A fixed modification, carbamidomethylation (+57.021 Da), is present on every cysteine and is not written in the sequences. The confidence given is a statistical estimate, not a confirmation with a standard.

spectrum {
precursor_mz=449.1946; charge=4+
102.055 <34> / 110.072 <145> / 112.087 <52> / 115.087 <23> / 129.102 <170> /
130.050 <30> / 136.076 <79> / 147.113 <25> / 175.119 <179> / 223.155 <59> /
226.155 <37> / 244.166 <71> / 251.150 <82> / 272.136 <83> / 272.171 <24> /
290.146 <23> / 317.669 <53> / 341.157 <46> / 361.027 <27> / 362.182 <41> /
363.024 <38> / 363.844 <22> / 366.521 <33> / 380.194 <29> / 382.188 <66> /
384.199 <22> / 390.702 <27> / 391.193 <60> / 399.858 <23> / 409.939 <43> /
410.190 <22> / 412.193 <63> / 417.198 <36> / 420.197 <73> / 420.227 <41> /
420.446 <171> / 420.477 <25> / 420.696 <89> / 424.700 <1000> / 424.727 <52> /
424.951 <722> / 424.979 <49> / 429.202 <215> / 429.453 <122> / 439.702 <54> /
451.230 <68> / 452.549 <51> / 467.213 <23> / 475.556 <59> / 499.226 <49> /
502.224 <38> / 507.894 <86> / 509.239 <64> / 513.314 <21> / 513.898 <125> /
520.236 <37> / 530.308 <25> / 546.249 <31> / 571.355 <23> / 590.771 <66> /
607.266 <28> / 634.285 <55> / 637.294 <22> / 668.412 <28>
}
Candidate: RDS[+79.9663]ASYRDRSETDR
Estimated confidence: 75%
Next best: RDSAS[+79.9663]YRDRSETDR [20%]
Positional isomers that this scan does not fully resolve.
Protein match: Probable ATP-dependent RNA helicase DDX17 (DDX17, Q92841); Position in protein: 597-610
Assigned peaks (top candidate):
| m/z | ion |
|---|---|
| 175.12 | y1 |
| 290.15 | y2 |
| 391.19 | y3 |
| 520.24 | y4 |
| 607.27 | y5 |
| 382.19 | y6 2+ |
| 439.70 | y7 2+ |
| 399.86 | y9 3+ |
| 452.55 | y11 3+ |
| 272.14 | b2 |
| 502.22 | y4-H2O |
| 509.24 | y8-NH3 2+ |
| 590.77 | y9-NH3 2+ |
| 634.29 | y10-NH3 2+ |
| 341.16 | b3-H3PO4 |
| 412.19 | b4-H3PO4 |
| 499.23 | b5-H3PO4 |
| 467.21 | b8-H3PO4 2+ |
| 424.70 | p-H3PO4 4+ |
| 102.06 | imm(E) |
| 112.09 | imm(R-NH3) |
| 136.08 | imm(Y) |
| 424.95 | p-H3PO4 4+ 13C |

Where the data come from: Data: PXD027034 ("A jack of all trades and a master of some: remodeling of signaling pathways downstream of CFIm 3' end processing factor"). Taxon: Homo sapiens. Recorded for this sample: material: cultured cells (cell line). Which instrument? Q Exactive HF.